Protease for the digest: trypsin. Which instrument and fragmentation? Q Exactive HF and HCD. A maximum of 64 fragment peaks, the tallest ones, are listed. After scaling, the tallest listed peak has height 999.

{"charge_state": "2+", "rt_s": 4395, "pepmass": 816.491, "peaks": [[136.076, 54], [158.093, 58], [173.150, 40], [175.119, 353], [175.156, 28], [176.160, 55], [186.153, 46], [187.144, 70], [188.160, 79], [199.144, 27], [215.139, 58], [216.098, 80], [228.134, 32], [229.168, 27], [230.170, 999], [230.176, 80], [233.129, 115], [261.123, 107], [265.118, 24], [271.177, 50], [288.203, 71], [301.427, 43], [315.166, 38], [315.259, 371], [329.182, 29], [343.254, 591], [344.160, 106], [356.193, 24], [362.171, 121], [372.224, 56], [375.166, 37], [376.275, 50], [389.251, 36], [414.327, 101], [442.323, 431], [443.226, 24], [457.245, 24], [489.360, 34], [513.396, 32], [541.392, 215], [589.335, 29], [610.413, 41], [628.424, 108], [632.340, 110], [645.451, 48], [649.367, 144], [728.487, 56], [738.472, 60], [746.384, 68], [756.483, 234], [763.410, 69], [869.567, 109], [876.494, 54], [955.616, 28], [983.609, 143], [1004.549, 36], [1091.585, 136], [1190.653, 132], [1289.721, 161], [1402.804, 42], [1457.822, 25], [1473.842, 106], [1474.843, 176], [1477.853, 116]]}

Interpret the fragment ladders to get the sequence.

The precursor ion at m/z 816.491 carries charge 2+, so its neutral mass is 1630.967 Da.

Here is the y series, read from the C-terminus and starting from water plus a proton (19.018):
y1 175.119: +156.101 = R
y2 288.203: +113.084 = L/I
y3 389.251: +101.048 = T
y5 649.367: +260.116 = possibly L/I + M(+15.99), or P + Y
y6 763.410: +114.043 = N
y7 876.494: +113.084 = L/I
y8 1004.549: +128.055 = Q
y9 1091.585: +87.036 = S
y10 1190.653: +99.068 = V
y11 1289.721: +99.068 = V
Taking the last y ion from MH+ leaves 342.25 = L/I with the terminal +229.16

In the b series, reading runs from the N-terminus and begins at a proton (1.007):
b1 343.254: +342.247 = L/I with the terminal +229.16
b2 442.323: +99.069 = V
b3 541.392: +99.069 = V
b4 628.424: +87.032 = S
b5 756.483: +128.059 = Q
b6 869.567: +113.084 = L/I
b7 983.609: +114.042 = N

The steps fix [TMT6plex]-LVVSQLN<gap 260.116>TLR, where a mass stands for residues that they leave open. Any L could be I.

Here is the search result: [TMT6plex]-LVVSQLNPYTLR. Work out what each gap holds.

260.116: PY, 260.116 by calculation
Calculated mass 1630.961 Da; observed 1630.967 Da.

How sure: 99%
Identified fragments: 136.076 Y immonium, 158.093 y1-17, 175.119 y1, 187.144 int. TL-28, 199.144 int. VV, 215.139 int. TL, 216.098 int. SQ, 228.134 int. LN, 230.170 whole tag, 233.129 int. PY-28, 261.123 int. PY, 265.118 int. YT, 271.177 y2-17, 288.203 y2, 315.166 int. VSQ, 315.259 a1, 329.182 int. SQL, 343.254 b1, 344.160 int. PYT-18, 356.193 int. QLN, 362.171 int. PYT, 372.224 y3-17, 375.166 int. NPY, 389.251 y3, 414.327 a2, 442.323 b2, 443.226 int. SQLN, 513.396 a3, 541.392 b3, 610.413 b4-18, 628.424 b4, 632.340 y5-17, 649.367 y5, 728.487 a5, 738.472 b5-18, 746.384 y6-17, 756.483 b5, 763.410 y6, 869.567 b6, 876.494 y7, 955.616 a7, 983.609 b7, 1004.549 y8, 1091.585 y9, 1190.653 y10, 1289.721 y11